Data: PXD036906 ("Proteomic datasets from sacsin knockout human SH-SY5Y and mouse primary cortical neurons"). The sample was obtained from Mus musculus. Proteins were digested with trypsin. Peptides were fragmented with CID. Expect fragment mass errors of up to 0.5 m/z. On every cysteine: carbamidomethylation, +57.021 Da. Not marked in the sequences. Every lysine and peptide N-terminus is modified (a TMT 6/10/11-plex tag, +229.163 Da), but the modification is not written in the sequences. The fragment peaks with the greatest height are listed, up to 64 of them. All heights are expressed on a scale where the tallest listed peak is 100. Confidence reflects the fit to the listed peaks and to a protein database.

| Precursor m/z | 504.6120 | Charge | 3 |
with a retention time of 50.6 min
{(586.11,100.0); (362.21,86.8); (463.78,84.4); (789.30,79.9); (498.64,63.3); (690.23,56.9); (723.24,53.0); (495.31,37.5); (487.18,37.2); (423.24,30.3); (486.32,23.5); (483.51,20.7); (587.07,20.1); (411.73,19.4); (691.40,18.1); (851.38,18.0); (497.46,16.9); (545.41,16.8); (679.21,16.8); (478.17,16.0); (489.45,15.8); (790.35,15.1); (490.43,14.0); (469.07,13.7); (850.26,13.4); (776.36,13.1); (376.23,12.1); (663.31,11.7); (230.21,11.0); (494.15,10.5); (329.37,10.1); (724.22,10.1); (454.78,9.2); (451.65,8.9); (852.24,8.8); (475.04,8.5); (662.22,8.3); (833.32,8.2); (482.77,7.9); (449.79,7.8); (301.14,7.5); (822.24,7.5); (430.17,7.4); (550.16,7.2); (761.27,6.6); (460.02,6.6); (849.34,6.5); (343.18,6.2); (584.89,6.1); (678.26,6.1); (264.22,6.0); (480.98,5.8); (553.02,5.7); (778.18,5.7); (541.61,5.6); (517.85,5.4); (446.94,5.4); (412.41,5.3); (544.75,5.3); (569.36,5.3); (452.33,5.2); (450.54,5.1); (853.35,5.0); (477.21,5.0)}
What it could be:
1. LSPYVHYTFR (high, 99%)
Monoisotopic mass: 1510.8135 Da; Intensity explained: 60%; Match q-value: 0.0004; Protein's organism: Mus musculus; Residues the ladder does not order: T8-R10
Ion assignments: 586.11 -> y4; 362.21 -> y5 2+; 463.78 -> b6 2+; 789.30 -> b5; 498.64 -> precursor-H2O 3+; 690.23 -> b4; 723.24 -> y5; 423.24 -> y3; 587.07 -> y4 iso1; 411.73 -> y6 2+; 691.40 -> b4 iso1; 545.41 -> b7 2+; 790.35 -> b5 iso1; 329.37 -> y7 3+; 724.22 -> y5 iso1; 454.78 -> b6-H2O 2+; 662.22 -> a4; 822.24 -> y6; 430.17 -> b2; 343.18 -> b1; 541.61 -> y8 2+